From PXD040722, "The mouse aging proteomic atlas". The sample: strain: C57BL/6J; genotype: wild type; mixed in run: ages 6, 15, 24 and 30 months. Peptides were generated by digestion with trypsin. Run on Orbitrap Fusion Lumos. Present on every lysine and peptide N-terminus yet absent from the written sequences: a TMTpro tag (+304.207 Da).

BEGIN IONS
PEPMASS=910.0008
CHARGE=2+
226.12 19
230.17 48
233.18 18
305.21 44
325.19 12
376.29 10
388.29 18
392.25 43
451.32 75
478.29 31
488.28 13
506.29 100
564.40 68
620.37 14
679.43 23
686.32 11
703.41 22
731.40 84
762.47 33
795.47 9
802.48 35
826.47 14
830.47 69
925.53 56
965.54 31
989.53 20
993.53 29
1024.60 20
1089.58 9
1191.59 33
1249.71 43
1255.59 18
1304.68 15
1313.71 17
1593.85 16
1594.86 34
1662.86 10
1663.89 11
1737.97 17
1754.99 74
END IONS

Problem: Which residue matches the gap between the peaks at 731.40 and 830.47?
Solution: They sit 99.07 apart, and that matches valine (V) (residue mass 99.07).

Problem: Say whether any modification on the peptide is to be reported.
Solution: Yes, the peptide bears oxidation on M7.

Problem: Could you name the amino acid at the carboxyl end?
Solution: That is lysine (K).

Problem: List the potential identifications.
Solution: SNPQVYM(ox)DIK [0.99]

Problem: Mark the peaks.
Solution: 451.32 -> y1; 564.40 -> y2; 679.43 -> y3; 826.47 -> y4; 989.53 -> y5; 1313.71 -> y8; 392.25 -> b1; 506.29 -> b2; 731.40 -> b4; 830.47 -> b5; 993.53 -> b6; 1255.59 -> b8; 762.47 -> y4-CH4SO; 925.53 -> y5-CH4SO; 1024.60 -> y6-CH4SO; 1249.71 -> y8-CH4SO; 488.28 -> b2-H2O; 1191.59 -> b8-CH4SO; 1304.68 -> b9-CH4SO; 478.29 -> a2; 703.41 -> a4; 802.48 -> a5; 965.54 -> a6; 226.12 -> internal PQ; 325.19 -> internal PQV; 305.21 -> tag ion